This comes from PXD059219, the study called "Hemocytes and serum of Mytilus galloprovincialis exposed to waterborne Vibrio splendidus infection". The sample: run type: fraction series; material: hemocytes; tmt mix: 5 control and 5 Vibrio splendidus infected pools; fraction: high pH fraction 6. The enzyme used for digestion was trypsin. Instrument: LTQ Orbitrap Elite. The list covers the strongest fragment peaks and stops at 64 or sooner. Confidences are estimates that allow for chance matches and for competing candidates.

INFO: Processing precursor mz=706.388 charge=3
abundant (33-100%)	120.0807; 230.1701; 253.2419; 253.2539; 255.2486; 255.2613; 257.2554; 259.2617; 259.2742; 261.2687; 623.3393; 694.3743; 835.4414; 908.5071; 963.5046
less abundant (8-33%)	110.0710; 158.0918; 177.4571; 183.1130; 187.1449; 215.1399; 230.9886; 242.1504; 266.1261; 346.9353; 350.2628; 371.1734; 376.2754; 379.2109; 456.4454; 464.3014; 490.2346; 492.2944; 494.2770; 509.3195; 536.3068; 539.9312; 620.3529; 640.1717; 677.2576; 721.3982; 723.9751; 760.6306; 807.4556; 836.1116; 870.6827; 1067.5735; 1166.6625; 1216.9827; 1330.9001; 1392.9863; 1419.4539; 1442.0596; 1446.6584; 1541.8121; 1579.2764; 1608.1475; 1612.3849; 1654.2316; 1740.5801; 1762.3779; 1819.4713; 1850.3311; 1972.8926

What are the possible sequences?
IQLHQTNQFVTLASC(cam)K(tmt) - 0.99

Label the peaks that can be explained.
y1 (376.2754), y2 (536.3068), y3 (623.3393), y4 (694.3743), y5 (807.4556), y6 (908.5071), b2 (242.1504), b4 (492.2944), b5 (620.3529), b6 (721.3982), b7 (835.4414), b8 (963.5046), a4 (464.3014), int QLH (379.2109), H immonium (110.0710), F immonium (120.0807), intact tag (230.1701)

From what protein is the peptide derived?
Uncharacterized protein (MGAL_10B025606, A0A8B6HJK9), residues 172 to 187.

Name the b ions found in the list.
b2, b4, b5, b6, b7 and b8.

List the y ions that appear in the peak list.
y1, y2, y3, y4, y5 and y6.